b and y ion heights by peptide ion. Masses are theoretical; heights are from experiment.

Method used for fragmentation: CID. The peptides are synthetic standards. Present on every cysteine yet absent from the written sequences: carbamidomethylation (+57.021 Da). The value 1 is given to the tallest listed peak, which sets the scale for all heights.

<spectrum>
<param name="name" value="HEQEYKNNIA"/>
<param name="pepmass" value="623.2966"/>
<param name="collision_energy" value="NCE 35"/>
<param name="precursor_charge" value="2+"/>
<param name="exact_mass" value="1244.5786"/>
<Mz>578.773 687.273 524.210 267.109 979.484 815.368 722.383 522.231 1108.527 851.426 559.320 395.167 929.411 465.209 1043.454 408.188 554.767 431.225 317.182 280.164 203.139 1156.538 490.246 426.217 344.140</Mz>
<rel>1.000 0.727 0.399 0.246 0.240 0.215 0.195 0.181 0.117 0.100 0.097 0.067 0.049 0.048 0.030 0.022 0.020 0.019 0.011 0.009 0.008 0.003 0.002 0.002 0.001</rel>
<annotation>"b_9++" "b_5+" "b_4+" "b_2+" "y_8+" "b_6+" "y_6+" "b_8++" "y_9+" "y_7+" "y_5+" "b_3+" "b_7+" "b_7++" "b_8+" "b_6++" "y_9++" "y_4+" "y_3+" "y_5++" "y_2+" "b_9+" "y_8++" "y_7++" "b_5++"</annotation>
</spectrum>

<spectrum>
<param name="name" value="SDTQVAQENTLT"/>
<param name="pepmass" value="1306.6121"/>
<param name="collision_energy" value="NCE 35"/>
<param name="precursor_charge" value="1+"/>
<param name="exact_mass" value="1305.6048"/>
<Mz>1187.554 1074.470 859.379 973.422 776.378 705.341 730.337 602.278 531.241 875.447 1003.505 1104.553 432.173 577.283</Mz>
<rel>1.000 0.293 0.181 0.129 0.097 0.096 0.081 0.041 0.037 0.034 0.021 0.020 0.006 0.004</rel>
<annotation>"b_11+" "b_10+" "b_8+" "b_9+" "y_7+" "y_6+" "b_7+" "b_6+" "b_5+" "y_8+" "y_9+" "y_10+" "b_4+" "y_5+"</annotation>
</spectrum>

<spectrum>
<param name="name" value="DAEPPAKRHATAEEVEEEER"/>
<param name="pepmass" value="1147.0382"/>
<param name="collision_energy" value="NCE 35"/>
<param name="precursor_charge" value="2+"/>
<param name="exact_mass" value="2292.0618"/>
<Mz>1089.525 989.485 1428.624 790.358 919.400 562.247 1059.982 892.432 1374.676 1503.719 1989.915 1291.565 1731.830 1054.006 433.204 792.866 856.914 1119.480 865.453 1220.528 1860.872 866.418 1048.443 1073.549 691.289 1002.512 930.940 995.461 1584.725 1245.633 709.352 1602.787 940.958 581.257 1174.596 752.363 510.219 714.815 587.802 537.278 1783.857 623.320 1712.820 1977.962 646.286 1880.910</Mz>
<rel>1.000 0.871 0.083 0.055 0.050 0.046 0.043 0.032 0.025 0.024 0.024 0.023 0.023 0.021 0.021 0.020 0.016 0.016 0.015 0.014 0.011 0.010 0.010 0.009 0.009 0.008 0.006 0.005 0.005 0.005 0.005 0.004 0.004 0.003 0.002 0.002 0.002 0.001 0.001 0.001 0.001 0.001 0.001 0.001 0.001 0.001</rel>
<annotation>"y_19++" "y_17++" "y_12+" "y_6+" "y_7+" "y_4+" "b_19++" "y_15++" "b_13+" "b_14+" "b_18+" "y_11+" "b_16+" "y_18++" "y_3+" "y_13++" "y_14++" "y_9+" "b_8+" "y_10+" "b_17+" "b_16++" "y_8+" "b_10+" "y_5+" "b_9+" "b_17++" "b_18++" "y_13+" "b_12+" "b_7+" "b_15+" "y_16++" "b_6+" "b_11+" "b_14++" "b_5+" "y_12++" "b_11++" "b_10++" "y_15+" "b_12++" "y_14+" "y_17+" "y_11++" "y_16+"</annotation>
</spectrum>

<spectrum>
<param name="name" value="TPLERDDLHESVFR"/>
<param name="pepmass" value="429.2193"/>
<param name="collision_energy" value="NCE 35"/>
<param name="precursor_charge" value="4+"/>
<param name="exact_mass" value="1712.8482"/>
<Mz>505.923 538.274 444.240 414.198 501.754 356.685 402.863 468.229 508.288 637.318 637.330 421.256 322.187 199.108 387.698 359.849 175.119 559.267 513.919 312.192 373.181 441.234 258.801 211.132 299.171 296.496 647.307 319.169 464.897 712.362 701.839 940.473 774.389 770.376 758.381 597.336 431.874 254.648 827.389 696.841</Mz>
<rel>1.000 0.767 0.394 0.263 0.163 0.138 0.129 0.126 0.120 0.100 0.100 0.095 0.094 0.083 0.074 0.073 0.062 0.034 0.028 0.025 0.023 0.023 0.022 0.022 0.021 0.019 0.017 0.016 0.013 0.009 0.008 0.008 0.006 0.006 0.006 0.005 0.004 0.003 0.003 0.001</rel>
<annotation>"y_12+++" "y_13+++" "y_7++" "b_7++" "y_8++" "b_6++" "b_10+++" "y_11+++" "y_4+" "y_10++" "y_5+" "y_3+" "y_2+" "b_2+" "y_6++" "b_9+++" "y_1+" "y_9++" "b_13+++" "b_3+" "y_9+++" "b_4+" "y_6+++" "y_3++" "b_5++" "y_7+++" "b_11++" "y_5++" "b_12+++" "b_6+" "y_11++" "b_8+" "y_6+" "b_13++" "y_12++" "b_5+" "b_11+++" "y_4++" "b_7+" "b_12++"</annotation>
</spectrum>

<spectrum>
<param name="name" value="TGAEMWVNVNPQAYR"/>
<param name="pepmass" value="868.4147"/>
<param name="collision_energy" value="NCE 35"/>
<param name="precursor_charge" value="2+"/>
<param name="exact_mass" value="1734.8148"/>
<Mz>748.374 961.485 634.331 1060.553 988.456 775.344 1246.633 1102.499 847.442 676.276 1377.673 338.182 490.197 1398.647 409.219 1327.610 753.862 889.387 359.156 1561.710 537.278 689.340 623.820 789.380 1199.551 817.891 1506.716</Mz>
<rel>1.000 0.788 0.599 0.474 0.428 0.332 0.319 0.253 0.207 0.172 0.090 0.078 0.070 0.065 0.055 0.051 0.044 0.042 0.033 0.032 0.021 0.020 0.013 0.013 0.011 0.010 0.004</rel>
<annotation>"y_6+" "y_8+" "y_5+" "y_9+" "b_9+" "b_7+" "y_10+" "b_10+" "y_7+" "b_6+" "y_11+" "y_2+" "b_5+" "b_13+" "y_3+" "b_12+" "y_12++" "b_8+" "b_4+" "b_14+" "y_4+" "y_11++" "y_10++" "y_13++" "b_11+" "y_14++" "y_12+"</annotation>
</spectrum>

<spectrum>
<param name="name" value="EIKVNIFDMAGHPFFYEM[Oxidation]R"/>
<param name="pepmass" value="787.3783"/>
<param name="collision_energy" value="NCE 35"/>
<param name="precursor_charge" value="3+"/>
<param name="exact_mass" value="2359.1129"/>
<Mz>945.919 1005.450 995.453 701.308 832.355 503.229 888.897 322.154 1059.500 678.342 1019.990 844.493 600.269 614.260 571.758 959.520 635.787 470.297 908.397 1199.530 697.424 726.869 800.403 1218.619 454.702 1355.678 371.229 451.197 1142.509 584.340 1093.508 955.469 609.813 545.784 1161.597 873.937 1270.567 1090.560 581.302 1401.608 243.134 226.102 480.263 1516.635 349.216 292.674 307.634 1663.703</Mz>
<rel>1.000 0.745 0.615 0.531 0.483 0.237 0.223 0.129 0.121 0.102 0.094 0.064 0.063 0.063 0.062 0.056 0.049 0.047 0.046 0.043 0.042 0.029 0.027 0.024 0.023 0.022 0.021 0.021 0.020 0.018 0.017 0.015 0.011 0.010 0.010 0.009 0.009 0.005 0.004 0.003 0.003 0.002 0.002 0.002 0.002 0.001 0.001 0.001</rel>
<annotation>"y_15++" "y_7+" "y_16++" "y_11++" "y_13++" "y_7++" "y_14++" "y_2+" "y_17++" "b_12++" "b_17++" "b_7+" "y_9++" "y_4+" "y_8++" "b_8+" "y_10++" "b_4+" "y_6+" "y_9+" "b_6+" "b_13++" "b_14++" "b_11+" "y_6++" "b_12+" "b_3+" "y_3+" "y_8+" "b_5+" "b_18++" "b_16++" "b_11++" "b_9++" "b_10+" "b_15++" "y_10+" "b_9+" "b_10++" "y_11+" "b_2+" "y_3++" "b_8++" "y_12+" "b_6++" "b_5++" "y_4++" "y_13+"</annotation>
</spectrum>

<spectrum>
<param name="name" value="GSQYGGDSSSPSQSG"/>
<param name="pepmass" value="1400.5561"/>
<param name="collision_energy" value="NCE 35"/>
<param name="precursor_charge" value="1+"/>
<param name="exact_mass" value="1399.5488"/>
<Mz>908.359 926.349 1238.492 965.381 1325.524 1128.444 475.215 736.311 562.247 1110.433 1256.503 752.285 839.317 851.338 665.253 649.279 1343.535 1023.401 493.204 436.183 550.226</Mz>
<rel>1.000 0.900 0.733 0.650 0.602 0.581 0.514 0.317 0.307 0.305 0.264 0.134 0.105 0.086 0.086 0.074 0.046 0.046 0.020 0.011 0.005</rel>
<annotation>"y_10+" "b_10+" "b_13+" "y_11+" "b_14+" "y_12+" "y_5+" "y_8+" "y_6+" "b_12+" "y_13+" "b_8+" "b_9+" "y_9+" "b_7+" "y_7+" "y_14+" "b_11+" "b_5+" "b_4+" "b_6+"</annotation>
</spectrum>

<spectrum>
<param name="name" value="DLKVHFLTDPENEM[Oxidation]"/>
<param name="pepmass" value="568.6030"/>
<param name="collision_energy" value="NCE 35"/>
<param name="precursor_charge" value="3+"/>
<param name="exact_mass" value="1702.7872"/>
<Mz>769.878 705.357 648.335 535.287 635.234 409.139 477.774 295.096 427.250 166.053 1069.568 593.341 370.708 738.345 954.541 583.814 750.261 740.409 229.118 853.493 357.213 851.309 456.282 538.181 297.174 674.298 964.393 624.764 794.887 1166.620 1295.663 1111.461</Mz>
<rel>1.000 0.765 0.320 0.287 0.074 0.072 0.070 0.067 0.061 0.056 0.056 0.022 0.020 0.017 0.015 0.015 0.013 0.013 0.013 0.012 0.011 0.010 0.010 0.008 0.005 0.003 0.003 0.001 0.001 0.001 0.001 0.001</rel>
<annotation>"b_13++" "b_12++" "b_11++" "b_9++" "y_5+" "y_3+" "b_8++" "y_2+" "b_7++" "y_1+" "b_9+" "b_5+" "b_6++" "y_12++" "b_8+" "b_10++" "y_6+" "b_6+" "b_2+" "b_7+" "b_3+" "y_7+" "b_4+" "y_4+" "b_5++" "y_11++" "y_8+" "y_10++" "y_13++" "b_10+" "b_11+" "y_9+"</annotation>
</spectrum>

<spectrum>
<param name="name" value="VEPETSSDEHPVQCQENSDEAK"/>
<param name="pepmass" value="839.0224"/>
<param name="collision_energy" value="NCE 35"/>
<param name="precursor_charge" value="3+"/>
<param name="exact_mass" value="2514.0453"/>
<Mz>1143.974 980.403 936.887 702.807 893.371 1080.426 771.336 604.746 604.757 1084.937 1149.459 1184.977 1208.485 1208.496 1208.507 556.231 556.261 540.717 643.293 1111.454 792.337 718.320 663.294 455.214 920.396 1404.606 926.886 974.395 1307.553 1307.575 347.193 462.219 730.325 983.908 1027.424 1670.708 549.251 798.336 654.280 654.291 1435.634 460.701</Mz>
<rel>1.000 0.067 0.044 0.027 0.020 0.017 0.016 0.012 0.012 0.009 0.008 0.008 0.008 0.008 0.008 0.007 0.007 0.007 0.006 0.005 0.005 0.005 0.004 0.004 0.003 0.003 0.003 0.003 0.003 0.003 0.003 0.002 0.002 0.002 0.002 0.002 0.002 0.002 0.001 0.001 0.001 0.001</rel>
<annotation>"y_20++" "y_17++" "y_16++" "y_12++" "y_15++" "y_9+" "y_13++" "y_10++" "b_11++" "b_19++" "b_20++" "b_21++" "y_10+" "y_21++" "b_11+" "b_10++" "b_5+" "y_9++" "b_6+" "b_10+" "y_7+" "b_13++" "y_6+" "b_4+" "y_8+" "y_12+" "b_16++" "b_9+" "y_11+" "b_12+" "y_3+" "y_4+" "b_7+" "b_17++" "b_18++" "y_14+" "y_5+" "b_14++" "y_11++" "b_12++" "b_13+" "y_8++"</annotation>
</spectrum>